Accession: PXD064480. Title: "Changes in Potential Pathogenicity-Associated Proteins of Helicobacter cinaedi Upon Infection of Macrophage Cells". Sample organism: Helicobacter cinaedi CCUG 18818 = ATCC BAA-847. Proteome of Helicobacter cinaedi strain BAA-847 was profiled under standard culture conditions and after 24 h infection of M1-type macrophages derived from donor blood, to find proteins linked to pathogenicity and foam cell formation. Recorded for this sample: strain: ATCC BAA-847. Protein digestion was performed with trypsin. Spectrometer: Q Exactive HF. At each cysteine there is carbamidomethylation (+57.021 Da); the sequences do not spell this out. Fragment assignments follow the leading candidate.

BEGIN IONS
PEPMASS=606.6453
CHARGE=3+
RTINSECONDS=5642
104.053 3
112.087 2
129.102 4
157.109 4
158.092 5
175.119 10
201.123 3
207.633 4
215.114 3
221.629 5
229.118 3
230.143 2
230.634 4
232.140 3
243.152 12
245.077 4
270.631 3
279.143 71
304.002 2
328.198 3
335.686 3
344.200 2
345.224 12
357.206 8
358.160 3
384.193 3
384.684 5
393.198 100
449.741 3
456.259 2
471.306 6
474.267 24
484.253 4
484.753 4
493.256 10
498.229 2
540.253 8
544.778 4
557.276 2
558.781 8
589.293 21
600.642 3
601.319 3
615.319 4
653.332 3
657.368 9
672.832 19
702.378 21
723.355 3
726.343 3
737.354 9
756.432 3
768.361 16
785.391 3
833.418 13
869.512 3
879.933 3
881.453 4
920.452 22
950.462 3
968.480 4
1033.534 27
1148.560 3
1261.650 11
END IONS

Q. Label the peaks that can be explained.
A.
175.119	y_1
232.140	y_2
345.224	y_3
474.267	y_4
589.293	y_5
702.378	y_6
833.418	y_7
920.452	y_8
1033.534	y_9
1148.560	y_10
1261.650	y_11
157.109	b_2^2+
221.629	b_3^2+
557.276	b_4
279.143	b_4^2+
335.686	b_5^2+
785.391	b_6
393.198	b_6^2+
449.741	b_7^2+
493.256	b_8^2+
558.781	b_9^2+
615.319	b_10^2+
672.832	b_11^2+
737.354	b_12^2+
158.092	y_1-NH3
215.114	y_2-NH3
328.198	y_3-NH3
456.259	y_4-H2O
540.253	b_4-NH3
270.631	b_4-NH3^2+
653.332	b_5-NH3
768.361	b_6-NH3
384.193	b_6-H2O^2+
384.684	b_6-NH3^2+
881.453	b_7-NH3
968.480	b_8-NH3
484.253	b_8-H2O^2+
600.642	parent-H2O^3+
201.123	IS internal
229.118	DI internal
245.077	ED internal
358.160	EDI internal
104.053	M immonium
112.087	R-NH3 immonium
484.753	b_8-H2O^2+ M+1

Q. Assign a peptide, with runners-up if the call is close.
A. RREDIDISMLDELGR [near certain]

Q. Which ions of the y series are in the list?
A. y1, y2, y3, y4, y5, y6, y7, y8, y9, y10 and y11.

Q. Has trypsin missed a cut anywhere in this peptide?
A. 2, located after R1 and R2.

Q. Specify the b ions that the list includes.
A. b2, b3, b4, b5, b6, b7, b8, b9, b10, b11 and b12.